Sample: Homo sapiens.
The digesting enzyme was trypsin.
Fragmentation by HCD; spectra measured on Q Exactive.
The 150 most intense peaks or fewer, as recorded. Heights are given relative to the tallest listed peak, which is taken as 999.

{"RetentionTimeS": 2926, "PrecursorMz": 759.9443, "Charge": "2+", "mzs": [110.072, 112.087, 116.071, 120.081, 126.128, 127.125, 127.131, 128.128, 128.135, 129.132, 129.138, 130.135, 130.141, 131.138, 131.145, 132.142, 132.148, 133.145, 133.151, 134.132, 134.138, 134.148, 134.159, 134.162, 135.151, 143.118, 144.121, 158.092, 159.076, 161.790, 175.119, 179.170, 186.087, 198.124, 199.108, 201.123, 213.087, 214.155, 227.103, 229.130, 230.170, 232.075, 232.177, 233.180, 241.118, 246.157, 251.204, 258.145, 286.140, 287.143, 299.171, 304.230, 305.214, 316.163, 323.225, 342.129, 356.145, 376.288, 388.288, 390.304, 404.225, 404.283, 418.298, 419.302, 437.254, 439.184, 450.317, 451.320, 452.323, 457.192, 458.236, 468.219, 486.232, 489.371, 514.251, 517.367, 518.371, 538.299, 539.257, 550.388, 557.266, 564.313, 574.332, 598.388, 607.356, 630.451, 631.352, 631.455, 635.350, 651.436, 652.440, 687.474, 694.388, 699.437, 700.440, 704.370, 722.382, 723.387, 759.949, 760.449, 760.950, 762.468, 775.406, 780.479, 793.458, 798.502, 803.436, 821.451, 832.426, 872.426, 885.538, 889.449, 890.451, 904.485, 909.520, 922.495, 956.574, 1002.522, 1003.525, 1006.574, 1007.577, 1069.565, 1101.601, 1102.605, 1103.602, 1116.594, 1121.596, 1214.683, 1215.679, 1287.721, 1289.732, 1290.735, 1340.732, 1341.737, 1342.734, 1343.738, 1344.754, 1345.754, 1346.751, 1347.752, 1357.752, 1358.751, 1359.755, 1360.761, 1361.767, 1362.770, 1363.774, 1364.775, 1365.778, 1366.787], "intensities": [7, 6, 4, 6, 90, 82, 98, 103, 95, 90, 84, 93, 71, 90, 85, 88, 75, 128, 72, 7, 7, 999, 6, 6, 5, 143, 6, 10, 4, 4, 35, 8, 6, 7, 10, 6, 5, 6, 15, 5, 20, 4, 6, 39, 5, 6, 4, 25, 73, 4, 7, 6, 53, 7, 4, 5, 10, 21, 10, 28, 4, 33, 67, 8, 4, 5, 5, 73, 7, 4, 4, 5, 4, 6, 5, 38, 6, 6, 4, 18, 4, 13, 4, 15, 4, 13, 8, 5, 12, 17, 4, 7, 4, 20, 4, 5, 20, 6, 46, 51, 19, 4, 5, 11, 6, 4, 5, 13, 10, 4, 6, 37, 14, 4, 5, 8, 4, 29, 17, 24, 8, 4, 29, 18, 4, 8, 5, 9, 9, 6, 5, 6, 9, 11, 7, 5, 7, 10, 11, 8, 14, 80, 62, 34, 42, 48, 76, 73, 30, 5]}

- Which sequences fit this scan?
  [TMTpro]-LVIGGGSGGLASAR (probable, 90%)

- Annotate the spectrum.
  112.087 [imm. R-NH3] | 126.128 [reporter] | 127.125 [reporter] | 127.131 [reporter] | 128.128 [reporter] | 128.135 [reporter] | 129.132 [reporter] | 129.138 [reporter] | 130.135 [reporter] | 130.141 [reporter] | 131.138 [reporter] | 131.145 [reporter] | 132.142 [reporter] | 132.148 [reporter] | 133.145 [reporter] | 133.151 [reporter] | 134.148 [reporter] | 134.159 [reporter] | 135.151 [reporter] | 158.092 [y1-NH3+] | 175.119 [y1+] | 229.130 [y2-NH3+] | 246.157 [y2+] | 299.171 [internal-GGLA] | 305.214 [cleaved tag] | 316.163 [y3-NH3+] | 390.304 [a1+] | 404.225 [y4+] | 418.298 [b1+] | 419.302 [b1+ isotope] | 489.371 [a2+] | 517.367 [b2+] | 518.371 [b2+ isotope] | 574.332 [y6+] | 630.451 [b3+] | 631.352 [y7+] | 631.455 [b3+ isotope] | 687.474 [b4+] | 759.949 [prec++] | 760.449 [prec++ isotope] | 760.950 [prec++ 2nd isotope] | 775.406 [y9+] | 832.426 [y10+] | 872.426 [y11-NH3+] | 889.449 [y11+] | 890.451 [y11+ isotope] | 1101.601 [y13+] | 1102.605 [y13+ isotope] | 1103.602 [y13+ 2nd isotope]

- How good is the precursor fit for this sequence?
  Calculated m/z 759.9498 implies an error of -7.2 ppm.